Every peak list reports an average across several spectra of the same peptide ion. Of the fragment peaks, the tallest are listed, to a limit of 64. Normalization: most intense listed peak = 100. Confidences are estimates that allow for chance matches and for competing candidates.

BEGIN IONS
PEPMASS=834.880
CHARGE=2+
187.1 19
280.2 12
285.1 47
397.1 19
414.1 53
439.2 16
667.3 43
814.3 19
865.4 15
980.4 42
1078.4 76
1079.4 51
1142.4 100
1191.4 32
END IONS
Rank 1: VANELVDNM(ox)TEFDR
Conf.: probable, 90%
Modifications: oxidation on M9
Molecular formula: C69H109N19O27S
Intensity explained: 52%
Cleavages seen: 5 of 13
Assigned peaks: y5 (667.3), y6 (814.3), y9 (1142.4), b3 (285.1), b4 (414.1), b4-NH3 (397.1)

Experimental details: Biological source: Zea mays. Method used for fragmentation: HCD. Fragment masses are of low resolution, good to about 0.5 m/z.